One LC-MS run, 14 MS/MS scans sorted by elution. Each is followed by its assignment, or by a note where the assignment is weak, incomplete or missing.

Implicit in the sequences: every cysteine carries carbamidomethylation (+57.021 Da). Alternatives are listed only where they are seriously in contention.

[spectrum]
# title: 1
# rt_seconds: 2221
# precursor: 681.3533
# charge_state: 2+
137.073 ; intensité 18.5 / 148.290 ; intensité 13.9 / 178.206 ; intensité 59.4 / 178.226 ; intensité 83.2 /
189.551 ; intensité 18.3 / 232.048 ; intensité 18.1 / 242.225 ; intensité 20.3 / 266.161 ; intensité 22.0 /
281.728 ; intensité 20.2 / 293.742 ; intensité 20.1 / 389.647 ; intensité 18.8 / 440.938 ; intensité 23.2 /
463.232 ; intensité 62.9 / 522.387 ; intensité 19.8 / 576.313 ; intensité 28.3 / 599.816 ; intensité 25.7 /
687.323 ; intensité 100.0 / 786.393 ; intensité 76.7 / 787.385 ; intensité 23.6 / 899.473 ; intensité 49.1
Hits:
* YGK(gg)IVGCSVHK | very likely
Order not fixed by the main ion series: G2-K3, G6-K11
Assignments:
y6: 687.323
y7 +V: 786.393
y8 +I: 899.473
y10^2+ +GK(gg): 599.816
b3 +YGK(gg): 463.232
b4 +I: 576.313
y2-H2O: 266.161

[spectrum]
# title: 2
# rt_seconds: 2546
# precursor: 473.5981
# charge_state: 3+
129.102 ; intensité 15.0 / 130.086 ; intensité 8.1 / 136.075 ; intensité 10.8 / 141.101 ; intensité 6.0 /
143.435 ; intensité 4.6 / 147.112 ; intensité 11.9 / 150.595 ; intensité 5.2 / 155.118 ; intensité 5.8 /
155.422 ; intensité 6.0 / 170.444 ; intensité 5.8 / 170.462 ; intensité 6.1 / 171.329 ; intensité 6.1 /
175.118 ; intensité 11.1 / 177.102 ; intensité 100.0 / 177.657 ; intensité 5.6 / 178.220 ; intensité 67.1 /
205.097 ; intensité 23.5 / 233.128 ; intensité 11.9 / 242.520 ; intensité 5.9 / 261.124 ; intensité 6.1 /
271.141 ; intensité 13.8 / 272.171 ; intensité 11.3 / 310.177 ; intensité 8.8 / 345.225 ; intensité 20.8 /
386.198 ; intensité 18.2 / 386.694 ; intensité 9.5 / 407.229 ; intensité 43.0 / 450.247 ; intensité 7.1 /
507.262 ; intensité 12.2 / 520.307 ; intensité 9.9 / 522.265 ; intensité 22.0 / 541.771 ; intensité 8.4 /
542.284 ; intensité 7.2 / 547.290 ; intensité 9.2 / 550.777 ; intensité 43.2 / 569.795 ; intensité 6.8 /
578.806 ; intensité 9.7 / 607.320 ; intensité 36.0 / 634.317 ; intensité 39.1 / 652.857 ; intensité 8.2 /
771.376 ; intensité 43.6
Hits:
* KHLDK(gg)YIPYK | likely
* K(gg)HLDKYIPYK | long shot
Protein's organism: Homo sapiens
Assignments (top candidate):
y1 +K: 147.112
y2 +Y: 310.177
y3 +P: 407.229
y4 +I: 520.307
b6^2+: 450.247
y1-H2O: 129.102
y1-NH3: 130.086
imm(Y): 136.075

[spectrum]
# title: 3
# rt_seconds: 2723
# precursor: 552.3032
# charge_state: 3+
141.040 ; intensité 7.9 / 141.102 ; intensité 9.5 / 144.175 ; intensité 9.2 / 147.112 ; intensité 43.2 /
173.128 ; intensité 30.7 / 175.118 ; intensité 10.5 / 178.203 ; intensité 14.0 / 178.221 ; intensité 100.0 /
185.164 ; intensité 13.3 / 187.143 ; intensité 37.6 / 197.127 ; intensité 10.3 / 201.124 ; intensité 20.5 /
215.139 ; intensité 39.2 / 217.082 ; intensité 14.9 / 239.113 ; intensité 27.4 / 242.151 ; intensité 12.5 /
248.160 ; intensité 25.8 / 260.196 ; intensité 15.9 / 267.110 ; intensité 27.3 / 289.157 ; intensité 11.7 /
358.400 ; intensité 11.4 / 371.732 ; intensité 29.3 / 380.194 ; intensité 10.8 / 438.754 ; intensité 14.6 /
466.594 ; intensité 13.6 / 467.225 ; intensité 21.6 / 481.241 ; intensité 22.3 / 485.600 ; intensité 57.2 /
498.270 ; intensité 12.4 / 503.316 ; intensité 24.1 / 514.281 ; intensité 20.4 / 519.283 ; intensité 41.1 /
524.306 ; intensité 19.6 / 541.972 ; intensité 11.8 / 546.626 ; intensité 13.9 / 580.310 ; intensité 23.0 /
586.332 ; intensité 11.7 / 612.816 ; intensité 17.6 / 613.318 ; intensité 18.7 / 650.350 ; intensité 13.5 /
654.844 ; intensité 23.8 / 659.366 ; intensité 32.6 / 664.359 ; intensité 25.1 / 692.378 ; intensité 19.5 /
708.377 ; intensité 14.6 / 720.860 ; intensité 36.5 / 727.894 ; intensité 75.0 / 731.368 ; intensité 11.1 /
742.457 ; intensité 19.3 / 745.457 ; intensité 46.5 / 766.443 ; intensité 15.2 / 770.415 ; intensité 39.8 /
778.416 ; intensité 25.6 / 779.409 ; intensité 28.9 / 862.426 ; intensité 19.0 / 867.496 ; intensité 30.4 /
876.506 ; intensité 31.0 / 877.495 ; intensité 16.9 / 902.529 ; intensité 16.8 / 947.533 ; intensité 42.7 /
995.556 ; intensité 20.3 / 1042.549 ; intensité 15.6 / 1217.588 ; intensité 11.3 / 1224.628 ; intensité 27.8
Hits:
* VTHELQAMK(gg)DKIK | very likely
* VTHELQAMKDK(gg)IK | long shot
Protein's organism: Homo sapiens
Order not fixed by the main ion series: D10-K11
Assignments (top candidate):
y1 +K: 147.112
y2 +I: 260.196
y4 +DK: 503.316
y5 +K(gg): 745.457
y6 +M: 876.506
y6^2+: 438.754
y7 +A: 947.533
y10^2+ +ELQ: 659.366
y11^2+ +H: 727.894
y11^3+: 485.600
y12^2+ +T: 778.416
y12^3+: 519.283
b2 +VT: 201.124
b4 +HE: 467.225
b5 +L: 580.310
b6 +Q: 708.377
b7 +A: 779.409
y9-NH3^2+: 586.332
y10-H2O^2+: 650.350
a2: 173.128
prec-NH3^3+: 546.626
internal-HEL: 380.194
internal-THEL: 481.241

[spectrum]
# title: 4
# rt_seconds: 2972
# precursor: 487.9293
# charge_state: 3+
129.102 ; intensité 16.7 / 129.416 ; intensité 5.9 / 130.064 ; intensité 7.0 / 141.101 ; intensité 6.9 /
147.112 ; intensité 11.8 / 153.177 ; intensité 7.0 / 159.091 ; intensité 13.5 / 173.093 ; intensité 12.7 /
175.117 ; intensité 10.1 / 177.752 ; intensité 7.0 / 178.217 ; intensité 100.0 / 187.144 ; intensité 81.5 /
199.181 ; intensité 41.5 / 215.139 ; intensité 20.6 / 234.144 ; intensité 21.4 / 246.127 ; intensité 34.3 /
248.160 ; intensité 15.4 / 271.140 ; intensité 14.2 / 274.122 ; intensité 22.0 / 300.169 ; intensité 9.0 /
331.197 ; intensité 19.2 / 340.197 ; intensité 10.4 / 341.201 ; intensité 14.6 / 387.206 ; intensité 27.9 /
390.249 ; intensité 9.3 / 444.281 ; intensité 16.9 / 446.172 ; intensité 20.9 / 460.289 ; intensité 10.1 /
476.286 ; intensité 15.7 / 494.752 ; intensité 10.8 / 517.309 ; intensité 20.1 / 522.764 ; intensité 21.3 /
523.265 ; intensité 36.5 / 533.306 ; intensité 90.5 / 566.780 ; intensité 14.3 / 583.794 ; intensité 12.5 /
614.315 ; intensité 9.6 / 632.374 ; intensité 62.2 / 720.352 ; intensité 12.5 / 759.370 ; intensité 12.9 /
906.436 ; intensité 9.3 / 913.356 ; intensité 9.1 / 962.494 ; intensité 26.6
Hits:
* IICLGDSAVGK(gg)SK | near certain
Order not fixed by the main ion series: I1-C3, G5-S7
Assignments:
y1 +K: 147.112
y2 +S: 234.144
y3 +K(gg): 476.286
y4 +G: 533.306
y5 +V: 632.374
y9: 962.494
b3 +IIC: 387.206
b7: 759.370
y1-H2O: 129.102
a2: 199.181
internal-CLGD: 446.172

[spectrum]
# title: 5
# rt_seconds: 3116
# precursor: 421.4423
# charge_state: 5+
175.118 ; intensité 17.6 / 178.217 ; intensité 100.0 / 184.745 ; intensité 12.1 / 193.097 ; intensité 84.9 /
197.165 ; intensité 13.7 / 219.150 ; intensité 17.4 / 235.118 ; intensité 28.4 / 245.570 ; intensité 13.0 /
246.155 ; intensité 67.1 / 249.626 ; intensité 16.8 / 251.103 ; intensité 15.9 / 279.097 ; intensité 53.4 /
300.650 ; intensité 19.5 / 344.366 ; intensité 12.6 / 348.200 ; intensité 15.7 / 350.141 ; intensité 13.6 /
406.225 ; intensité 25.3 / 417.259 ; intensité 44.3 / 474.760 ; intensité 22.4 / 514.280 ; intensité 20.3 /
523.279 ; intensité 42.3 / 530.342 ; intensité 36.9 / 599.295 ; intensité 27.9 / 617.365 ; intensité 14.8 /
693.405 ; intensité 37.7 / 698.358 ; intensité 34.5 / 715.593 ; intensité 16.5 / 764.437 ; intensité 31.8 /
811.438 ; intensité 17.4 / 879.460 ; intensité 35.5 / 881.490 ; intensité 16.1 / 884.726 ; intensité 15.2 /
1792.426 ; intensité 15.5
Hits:
* K(gg)IFVGTKGIPHLVTHDAR | toss-up
* KIFVGTK(gg)GIPHLVTHDAR | long shot
Protein's organism: Homo sapiens
Assignments (top candidate):
y1 +R: 175.118
y2 +A: 246.155
y4^2+ +HD: 249.626
y5 +T: 599.295
y6 +V: 698.358
y7 +L: 811.438
y7^2+: 406.225
y8^2+ +H: 474.760
y9^2+ +P: 523.279
y9-H2O^2+: 514.280
internal-IPH: 348.200

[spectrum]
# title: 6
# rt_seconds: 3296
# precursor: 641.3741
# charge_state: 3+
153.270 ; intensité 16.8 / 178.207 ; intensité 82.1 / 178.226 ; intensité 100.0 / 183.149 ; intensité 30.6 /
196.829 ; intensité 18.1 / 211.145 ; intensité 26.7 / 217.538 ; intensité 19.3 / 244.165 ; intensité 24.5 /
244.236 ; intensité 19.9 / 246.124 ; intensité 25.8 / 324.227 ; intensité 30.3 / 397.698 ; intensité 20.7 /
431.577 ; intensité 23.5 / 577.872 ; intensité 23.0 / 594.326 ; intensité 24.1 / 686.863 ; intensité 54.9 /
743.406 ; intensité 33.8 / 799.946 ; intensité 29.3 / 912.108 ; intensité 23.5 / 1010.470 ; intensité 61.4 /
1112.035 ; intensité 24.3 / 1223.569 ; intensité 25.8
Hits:
* IPLLIGGATTSK(gg)THTAVK | likely
* IPLLIGGATTSKTHTAVK(gg) | long shot
Protein's organism: Homo sapiens
Assignments (top candidate):
y10^2+: 594.326
y13^2+ +GGA: 686.863
y14^2+ +I: 743.406
y15^2+ +L: 799.946
b2 +IP: 211.145
b3 +L: 324.227
a2: 183.149

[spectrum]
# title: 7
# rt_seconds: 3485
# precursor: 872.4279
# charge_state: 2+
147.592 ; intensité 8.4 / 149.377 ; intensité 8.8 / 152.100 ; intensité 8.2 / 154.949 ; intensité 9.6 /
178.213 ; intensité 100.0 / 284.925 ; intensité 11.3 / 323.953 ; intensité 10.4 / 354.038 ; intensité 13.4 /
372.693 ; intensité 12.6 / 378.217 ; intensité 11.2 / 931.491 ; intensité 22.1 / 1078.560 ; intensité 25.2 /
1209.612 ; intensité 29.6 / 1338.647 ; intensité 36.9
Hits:
* K(gg)YEMFAQTLQQSR | very likely
Protein's organism: Homo sapiens
Order not fixed by the main ion series: K1-Y2, A6-R13
Assignments:
y8: 931.491
y9 +F: 1078.560
y10 +M: 1209.612
y11 +E: 1338.647
a2: 378.217

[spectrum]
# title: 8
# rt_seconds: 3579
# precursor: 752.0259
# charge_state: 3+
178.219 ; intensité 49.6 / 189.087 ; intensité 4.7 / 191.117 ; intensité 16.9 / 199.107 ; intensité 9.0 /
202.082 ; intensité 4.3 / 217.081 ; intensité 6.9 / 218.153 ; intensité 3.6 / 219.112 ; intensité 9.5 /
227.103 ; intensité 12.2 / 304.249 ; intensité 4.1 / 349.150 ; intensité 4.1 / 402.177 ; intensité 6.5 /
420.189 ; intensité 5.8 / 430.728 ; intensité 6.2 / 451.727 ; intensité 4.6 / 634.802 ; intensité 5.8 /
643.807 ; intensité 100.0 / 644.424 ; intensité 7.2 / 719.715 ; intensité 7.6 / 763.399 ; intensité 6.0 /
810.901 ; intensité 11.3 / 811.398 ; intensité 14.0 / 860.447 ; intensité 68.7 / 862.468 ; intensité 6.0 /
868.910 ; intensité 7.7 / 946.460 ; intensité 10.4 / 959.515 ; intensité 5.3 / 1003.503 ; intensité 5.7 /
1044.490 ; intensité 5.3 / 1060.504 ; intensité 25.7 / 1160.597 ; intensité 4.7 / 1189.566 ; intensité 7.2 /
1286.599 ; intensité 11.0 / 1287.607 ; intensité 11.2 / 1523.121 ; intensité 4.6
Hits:
* AFNSVDPTFDNSVPSK(gg)SEAK | very likely
Protein's organism: Homo sapiens
Order not fixed by the main ion series: A1-F2, N3-S4, V5-D6, P7-D10, N11-S12, S15-E18, A19-K20
Assignments:
y2 +AK: 218.153
y6: 763.399
y7 +P: 860.447
y7^2+: 430.728
y8 +V: 959.515
y10 +NS: 1160.597
y14^2+: 810.901
b2 +AF: 219.112
b4 +NS: 420.189
b4-H2O: 402.177
a2: 191.117
internal-FNS: 349.150
y14^2+ 13C: 811.398

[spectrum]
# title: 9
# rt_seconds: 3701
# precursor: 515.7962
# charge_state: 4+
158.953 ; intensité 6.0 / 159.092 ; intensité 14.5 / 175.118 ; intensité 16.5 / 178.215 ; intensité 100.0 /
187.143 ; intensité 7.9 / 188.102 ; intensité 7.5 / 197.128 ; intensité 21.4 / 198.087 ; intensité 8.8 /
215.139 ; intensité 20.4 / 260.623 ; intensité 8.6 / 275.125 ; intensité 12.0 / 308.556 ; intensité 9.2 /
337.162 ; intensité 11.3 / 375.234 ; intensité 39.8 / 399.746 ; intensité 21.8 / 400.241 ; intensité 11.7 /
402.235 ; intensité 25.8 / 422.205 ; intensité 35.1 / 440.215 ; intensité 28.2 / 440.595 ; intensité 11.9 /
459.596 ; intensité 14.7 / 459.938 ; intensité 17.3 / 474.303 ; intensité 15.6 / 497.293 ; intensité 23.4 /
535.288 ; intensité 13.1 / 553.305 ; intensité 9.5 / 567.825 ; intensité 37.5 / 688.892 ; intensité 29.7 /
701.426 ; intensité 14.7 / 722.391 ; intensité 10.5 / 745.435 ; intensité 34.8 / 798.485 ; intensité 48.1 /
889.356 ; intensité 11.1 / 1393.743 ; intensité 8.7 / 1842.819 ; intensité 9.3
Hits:
* EINTILK(gg)AQHPNIVTVR | near certain
Order not fixed by the main ion series: E1-I5, A8-H10, N12-I13, T15-V16
Assignments:
y1 +R: 175.118
y3 +TV: 375.234
y4 +V: 474.303
y6 +NI: 701.426
y7 +P: 798.485
y7^2+: 399.746
y10^2+ +AQH: 567.825
y11^2+ +K(gg): 688.892
y11^3+: 459.596
y12^2+ +L: 745.435
y12^3+: 497.293
b4-H2O: 440.215
b5-H2O: 553.305
a2: 215.139
internal-AQH: 337.162

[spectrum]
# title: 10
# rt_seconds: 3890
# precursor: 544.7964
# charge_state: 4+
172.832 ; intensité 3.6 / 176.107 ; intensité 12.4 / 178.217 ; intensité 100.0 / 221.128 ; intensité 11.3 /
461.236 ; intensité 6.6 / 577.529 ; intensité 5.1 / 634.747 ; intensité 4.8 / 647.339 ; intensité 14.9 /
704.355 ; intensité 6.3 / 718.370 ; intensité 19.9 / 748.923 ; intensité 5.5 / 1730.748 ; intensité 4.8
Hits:
* FTSDTKPIINK(gg)VASVAENK | toss-up
* FTSDTK(gg)PIINKVASVAENK | long shot
Assignments (top candidate):
y4: 461.236
y6 +SV: 647.339
y7 +A: 718.370
y13^2+: 748.923
a2: 221.128

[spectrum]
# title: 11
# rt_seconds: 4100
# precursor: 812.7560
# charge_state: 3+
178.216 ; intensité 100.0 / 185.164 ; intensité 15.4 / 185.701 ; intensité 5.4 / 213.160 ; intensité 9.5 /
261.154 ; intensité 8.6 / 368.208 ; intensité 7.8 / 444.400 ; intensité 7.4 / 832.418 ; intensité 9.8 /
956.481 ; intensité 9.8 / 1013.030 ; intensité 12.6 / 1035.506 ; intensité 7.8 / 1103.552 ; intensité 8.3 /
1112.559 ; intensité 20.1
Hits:
* LVEALCAEHQINLIK(gg)VDDNK | toss-up
Assignments:
y2 +NK: 261.154
y6: 832.418
y18^2+: 1112.559
b2 +LV: 213.160
y18-H2O^2+: 1103.552
a2: 185.164

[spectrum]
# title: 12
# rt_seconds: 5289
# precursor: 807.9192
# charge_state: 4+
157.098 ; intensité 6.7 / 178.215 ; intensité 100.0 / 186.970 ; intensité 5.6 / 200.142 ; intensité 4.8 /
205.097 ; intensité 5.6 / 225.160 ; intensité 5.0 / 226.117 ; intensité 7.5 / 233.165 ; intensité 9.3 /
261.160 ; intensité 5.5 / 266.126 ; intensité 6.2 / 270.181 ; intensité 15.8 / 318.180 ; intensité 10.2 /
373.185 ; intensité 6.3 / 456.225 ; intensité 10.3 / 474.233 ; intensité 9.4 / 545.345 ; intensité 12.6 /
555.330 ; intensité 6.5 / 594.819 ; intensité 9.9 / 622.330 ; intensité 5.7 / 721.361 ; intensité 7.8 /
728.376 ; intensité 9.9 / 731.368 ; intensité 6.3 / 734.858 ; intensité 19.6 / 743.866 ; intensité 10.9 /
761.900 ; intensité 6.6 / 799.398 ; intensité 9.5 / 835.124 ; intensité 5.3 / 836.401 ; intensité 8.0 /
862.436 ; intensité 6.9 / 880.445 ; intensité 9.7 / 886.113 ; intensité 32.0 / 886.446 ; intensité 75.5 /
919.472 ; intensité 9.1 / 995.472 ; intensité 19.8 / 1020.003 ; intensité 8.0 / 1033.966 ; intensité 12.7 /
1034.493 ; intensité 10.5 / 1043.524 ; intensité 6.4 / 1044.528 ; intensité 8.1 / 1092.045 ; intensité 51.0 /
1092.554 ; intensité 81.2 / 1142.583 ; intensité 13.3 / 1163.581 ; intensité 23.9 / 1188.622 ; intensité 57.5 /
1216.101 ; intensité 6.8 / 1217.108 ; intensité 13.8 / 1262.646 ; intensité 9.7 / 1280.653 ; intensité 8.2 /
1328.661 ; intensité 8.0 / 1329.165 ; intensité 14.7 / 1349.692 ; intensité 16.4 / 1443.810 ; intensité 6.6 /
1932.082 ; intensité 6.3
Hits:
* GVLFGVPGAFTPGCSK(gg)THLPGFVEQAEALK | very likely
Protein's organism: Homo sapiens
Order not fixed by the main ion series: G1-V2, F4-V6, P7-A9, G13-L19, P20-Q25, A26-K30
Assignments:
y11: 1188.622
y11^2+: 594.819
y18^2+: 1043.524
y19^2+ +P: 1092.045
y19^3+: 728.376
y20^2+ +T: 1142.583
y21^2+ +F: 1216.101
y24^2+ +PGA: 1328.661
y24^3+: 886.113
b2 +GV: 157.098
b3 +L: 270.181
b25^2+: 1349.692
y14-NH3^2+: 761.900
b6-H2O: 555.330
internal-PGA: 226.117
internal-LFG: 318.180
internal-PGAF: 373.185
internal-PGAFT: 474.233
y24^3+ 13C: 886.446
y19^2+ 13C: 1092.554
y24^2+ 13C: 1329.165

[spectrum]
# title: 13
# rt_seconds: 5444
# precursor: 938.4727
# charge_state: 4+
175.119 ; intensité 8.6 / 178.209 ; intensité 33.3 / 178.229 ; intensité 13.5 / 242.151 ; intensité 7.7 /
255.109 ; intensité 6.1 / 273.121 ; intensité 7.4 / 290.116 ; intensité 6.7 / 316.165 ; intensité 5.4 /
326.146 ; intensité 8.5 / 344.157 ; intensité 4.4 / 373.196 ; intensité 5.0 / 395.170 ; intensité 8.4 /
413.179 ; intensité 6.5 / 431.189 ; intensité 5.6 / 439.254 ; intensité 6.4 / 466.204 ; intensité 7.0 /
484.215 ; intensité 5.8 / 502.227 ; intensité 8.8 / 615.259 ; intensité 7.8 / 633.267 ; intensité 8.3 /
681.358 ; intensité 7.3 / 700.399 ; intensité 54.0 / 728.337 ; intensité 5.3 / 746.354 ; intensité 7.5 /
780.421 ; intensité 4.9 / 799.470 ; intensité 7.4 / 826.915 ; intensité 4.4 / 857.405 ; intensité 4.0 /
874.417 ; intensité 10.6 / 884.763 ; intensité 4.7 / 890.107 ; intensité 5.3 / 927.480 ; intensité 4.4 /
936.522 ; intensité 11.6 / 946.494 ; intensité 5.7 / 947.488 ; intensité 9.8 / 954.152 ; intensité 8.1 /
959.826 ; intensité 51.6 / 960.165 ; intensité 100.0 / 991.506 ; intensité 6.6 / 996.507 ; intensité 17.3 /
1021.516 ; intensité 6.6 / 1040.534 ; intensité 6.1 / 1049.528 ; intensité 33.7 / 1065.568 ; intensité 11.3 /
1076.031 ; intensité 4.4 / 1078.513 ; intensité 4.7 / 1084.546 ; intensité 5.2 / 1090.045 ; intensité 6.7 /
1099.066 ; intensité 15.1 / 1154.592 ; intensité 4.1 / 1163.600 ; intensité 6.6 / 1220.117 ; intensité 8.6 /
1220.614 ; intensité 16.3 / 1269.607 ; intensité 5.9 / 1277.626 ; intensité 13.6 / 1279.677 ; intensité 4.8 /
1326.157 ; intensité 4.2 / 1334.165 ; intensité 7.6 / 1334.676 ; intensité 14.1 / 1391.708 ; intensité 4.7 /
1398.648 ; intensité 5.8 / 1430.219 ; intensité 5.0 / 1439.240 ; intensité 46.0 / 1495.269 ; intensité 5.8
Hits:
* AGGSASAMLQPLLDNQVGFK(gg)NMQNVEHVPLSLDR | near certain
Protein's organism: Homo sapiens
Order not fixed by the main ion series: A1-S4, N15-Q16, G18-F19, K20-V25, P29-L32
Assignments:
y1 +R: 175.119
y6: 700.399
y7 +V: 799.470
y8 +H: 936.522
y9 +E: 1065.568
y15^2+: 947.488
y17^2+ +GF: 1049.528
y18^2+ +V: 1099.066
y20^2+ +NQ: 1220.117
y21^2+ +D: 1277.626
y22^2+ +L: 1334.165
y23^3+ +L: 927.480
y24^2+ +P: 1439.240
y24^3+: 959.826
b4: 273.121
b5 +A: 344.157
b6 +S: 431.189
b7 +A: 502.227
b8 +M: 633.267
b9 +L: 746.354
b10 +Q: 874.417
b12 +PL: 1084.546
b32^3+: 1154.592
y17-H2O^2+: 1040.534
y18-H2O^2+: 1090.045
y24-H2O^2+: 1430.219
b4-H2O: 255.109
b5-H2O: 326.146
b6-H2O: 413.179
b7-H2O: 484.215
b8-H2O: 615.259
b9-H2O: 728.337
internal-LQ: 242.151
internal-SAM: 290.116
internal-PLLD: 439.254
internal-PLLDNQ: 681.358
y24^3+ 13C: 960.165
y20^2+ 13C: 1220.614
y22^2+ 13C: 1334.676

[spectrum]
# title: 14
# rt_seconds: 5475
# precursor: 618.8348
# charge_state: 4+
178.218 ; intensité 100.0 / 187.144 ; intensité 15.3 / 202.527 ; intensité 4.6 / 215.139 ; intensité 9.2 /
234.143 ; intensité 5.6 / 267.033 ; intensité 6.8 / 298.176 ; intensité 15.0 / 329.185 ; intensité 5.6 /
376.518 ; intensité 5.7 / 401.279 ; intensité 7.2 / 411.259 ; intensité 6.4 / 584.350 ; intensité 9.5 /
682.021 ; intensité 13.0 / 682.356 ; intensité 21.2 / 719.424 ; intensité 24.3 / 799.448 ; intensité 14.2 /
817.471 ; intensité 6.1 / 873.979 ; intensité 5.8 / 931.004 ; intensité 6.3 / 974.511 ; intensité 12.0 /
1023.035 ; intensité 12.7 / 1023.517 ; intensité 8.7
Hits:
* LTTLPSDFCGLTHLVK(gg)LDLSK | very likely
Protein's organism: Homo sapiens
Order not fixed by the main ion series: L1-T2, T3-L4, P5-F8, G10-V15, K16-L19, S20-K21
Assignments:
y2 +SK: 234.143
y6: 817.471
y12^2+: 719.424
y13^2+ +C: 799.448
y17^3+: 682.021
b2 +LT: 215.139
b3-H2O: 298.176
b4-H2O: 411.259
a2: 187.144
y17^3+ 13C: 682.356

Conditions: The sample derives from Homo sapiens. Sample details: strain: HEK293T; material: cells; genotype: mysterin RING finger and RZ finger mutant (H4014N/H4509A) overexpression; extract: K-ε-GG ubiquitin remnant peptide enrichment. Peptides were generated by digestion with trypsin. Acquisition: HCD on Orbitrap Fusion Lumos.